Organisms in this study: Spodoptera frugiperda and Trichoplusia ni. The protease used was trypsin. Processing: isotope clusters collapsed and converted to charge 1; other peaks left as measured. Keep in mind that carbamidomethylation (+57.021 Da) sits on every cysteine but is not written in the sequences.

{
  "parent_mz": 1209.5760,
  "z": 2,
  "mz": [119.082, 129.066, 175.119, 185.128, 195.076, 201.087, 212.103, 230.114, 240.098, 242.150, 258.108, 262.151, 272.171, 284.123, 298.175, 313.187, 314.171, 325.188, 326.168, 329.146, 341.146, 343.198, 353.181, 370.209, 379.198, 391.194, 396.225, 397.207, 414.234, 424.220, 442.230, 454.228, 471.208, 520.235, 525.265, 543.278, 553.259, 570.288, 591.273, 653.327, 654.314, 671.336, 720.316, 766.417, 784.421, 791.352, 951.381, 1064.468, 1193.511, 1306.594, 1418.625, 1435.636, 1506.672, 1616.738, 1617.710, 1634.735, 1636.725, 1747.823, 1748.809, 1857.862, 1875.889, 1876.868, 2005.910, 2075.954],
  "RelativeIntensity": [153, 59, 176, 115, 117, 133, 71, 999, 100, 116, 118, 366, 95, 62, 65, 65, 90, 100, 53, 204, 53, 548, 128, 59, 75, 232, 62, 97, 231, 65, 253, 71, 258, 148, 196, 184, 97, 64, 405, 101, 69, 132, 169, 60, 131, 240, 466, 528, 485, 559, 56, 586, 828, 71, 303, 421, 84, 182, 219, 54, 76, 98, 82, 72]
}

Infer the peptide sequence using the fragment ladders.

Taking the precursor at m/z 1209.5760 with its charge of 2+, we get a neutral mass of 2417.137 Da.

y series, read from the C-terminus, beginning at water plus a proton (19.018):
y1 175.119: +156.101 = R
y2 262.151: +87.032 = S
y3 391.194: +129.043 = E
y4 520.235: +129.041 = E
y5 591.273: +71.038 = A
y6 720.316: +129.043 = E
y7 791.352: +71.036 = A
y8 951.381: +160.029 = C(+57.02)
y9 1064.468: +113.087 = L/I
y10 1193.511: +129.043 = E
y11 1306.594: +113.083 = L/I
y12 1435.636: +129.042 = E
y13 1506.672: +71.036 = A
y14 1634.735: +128.063 = Q
y15 1747.823: +113.088 = L/I
y16 1875.889: +128.066 = Q
y18 2075.954: +200.065 = a gap that could be A + E
Gap between the last y ion and the whole peptide (MH+): 342.19 = a gap that could be R + W

b series, N-terminal residue first, counted from a proton (1.007):
b2 230.114: +229.107 = a gap that could be Q + T
b3 343.198: +113.084 = L/I
b4 414.234: +71.036 = A
b5 543.278: +129.044 = E
b6 671.336: +128.058 = Q
b7 784.421: +113.085 = L/I

Putting the steps together: <gap 229.107>LAEQLQAELELCAEAEESR. This is not a full sequence. Leu and Ile weigh the same, so both are written L.

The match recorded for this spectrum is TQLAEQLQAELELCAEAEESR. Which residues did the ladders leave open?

The gap of 229.107 is TQ, calculated 229.106.
Its calculated mass is 2417.138 Da, and the precursor gives 2417.137.

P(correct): 99%
What each peak is: 175.119 is y1; 185.128 is int LA; 201.087 is int AE; 212.103 is b2-H2O; 230.114 is b2; 240.098 is int EQ-H2O; 242.150 is int QL; 258.108 is int EQ; 262.151 is y2; 313.187 is int QLA; 314.171 is int LAE; 325.188 is b3-H2O; 326.168 is b3-NH3; 329.146 is int AEQ; 343.198 is b3; 370.209 is int QLQ; 391.194 is y3; 396.225 is b4-H2O; 397.207 is b4-NH3; 414.234 is b4; 442.230 is int QLAE; 520.235 is y4; 525.265 is b5-H2O; 543.278 is b5; 591.273 is y5; 653.327 is b6-H2O; 654.314 is b6-NH3; 671.336 is b6; 720.316 is y6; 784.421 is b7; 791.352 is y7; 951.381 is y8; 1064.468 is y9; 1193.511 is y10; 1306.594 is y11; 1435.636 is y12; 1506.672 is y13; 1617.710 is y14-NH3; 1634.735 is y14; 1747.823 is y15; 1857.862 is y16-H2O; 1875.889 is y16; 2075.954 is y18